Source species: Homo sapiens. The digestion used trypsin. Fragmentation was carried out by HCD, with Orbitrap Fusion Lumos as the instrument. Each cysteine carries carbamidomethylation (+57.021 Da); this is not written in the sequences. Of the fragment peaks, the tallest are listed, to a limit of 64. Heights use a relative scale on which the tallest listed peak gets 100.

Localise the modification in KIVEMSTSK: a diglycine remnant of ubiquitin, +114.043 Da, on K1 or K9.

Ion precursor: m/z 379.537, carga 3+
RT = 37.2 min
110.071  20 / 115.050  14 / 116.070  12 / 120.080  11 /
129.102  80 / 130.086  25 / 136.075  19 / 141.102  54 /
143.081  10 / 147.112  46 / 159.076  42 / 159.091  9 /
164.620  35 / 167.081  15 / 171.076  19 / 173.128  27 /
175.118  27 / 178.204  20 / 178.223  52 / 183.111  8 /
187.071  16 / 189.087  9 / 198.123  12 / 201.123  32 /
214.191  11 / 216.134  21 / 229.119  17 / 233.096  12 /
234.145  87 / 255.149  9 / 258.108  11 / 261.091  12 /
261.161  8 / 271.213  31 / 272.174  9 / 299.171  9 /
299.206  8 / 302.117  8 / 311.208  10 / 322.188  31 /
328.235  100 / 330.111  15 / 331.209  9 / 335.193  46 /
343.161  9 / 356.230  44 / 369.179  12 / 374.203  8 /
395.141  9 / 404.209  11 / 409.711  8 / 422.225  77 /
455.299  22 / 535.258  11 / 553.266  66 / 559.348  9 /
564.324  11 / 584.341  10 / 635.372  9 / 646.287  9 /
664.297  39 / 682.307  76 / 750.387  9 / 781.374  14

The site that agrees with y2 at 234.145, y4 at 422.225 and y6 at 682.307 is K1 and not K9. With the modification at K1, the peptide reads K(gg)IVEMSTSK.

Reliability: near certain
Ion assignments:
y1: 147.112
y2: 234.145
y3: 335.193
y4: 422.225
y5: 553.266
y6: 682.307
y7: 781.374
b2: 356.230
b3: 455.299
b4: 584.341
y1-H2O: 129.102
y1-NH3: 130.086
y2-H2O: 216.134
y4-H2O: 404.209
y5-H2O: 535.258
y6-H2O: 664.297
a2: 328.235
internal ST-H2O: 171.076
internal ST: 189.087
internal VE-CO: 201.123
internal VE: 229.119
internal EM-CO: 233.096
internal EM: 261.091